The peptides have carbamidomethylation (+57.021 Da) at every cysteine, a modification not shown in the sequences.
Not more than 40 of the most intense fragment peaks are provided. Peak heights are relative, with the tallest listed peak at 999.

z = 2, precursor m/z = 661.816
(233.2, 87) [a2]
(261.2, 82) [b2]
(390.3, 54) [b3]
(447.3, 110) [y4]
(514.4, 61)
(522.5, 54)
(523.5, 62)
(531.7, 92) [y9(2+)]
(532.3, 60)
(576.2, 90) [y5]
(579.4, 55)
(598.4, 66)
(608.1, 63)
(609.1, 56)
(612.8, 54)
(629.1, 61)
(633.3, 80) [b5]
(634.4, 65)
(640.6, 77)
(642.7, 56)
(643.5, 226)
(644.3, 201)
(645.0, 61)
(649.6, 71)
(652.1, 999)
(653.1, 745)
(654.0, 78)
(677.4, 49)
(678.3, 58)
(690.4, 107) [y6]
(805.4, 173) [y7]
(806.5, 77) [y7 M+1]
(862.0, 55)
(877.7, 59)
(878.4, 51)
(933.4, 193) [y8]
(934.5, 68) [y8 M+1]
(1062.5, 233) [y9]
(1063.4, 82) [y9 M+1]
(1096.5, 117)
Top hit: FLEQDNETQAK [99%]
Modified residues: none | Formula: C56H87N15O22 | Share of listed intensity explained: 30% | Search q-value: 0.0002 | Precursor neutral mass: 1321.617 Da | Order not shown by the fragments: F1-L2, T8-K11

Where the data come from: Species sampled: Magallana gigas. Conditions of this sample: material: gill mitochondria; extract: phosphoprotein-enriched mitochondrial proteins. Proteins were proteolysed with trypsin. Fragment masses are of low resolution, good to about 0.5 m/z.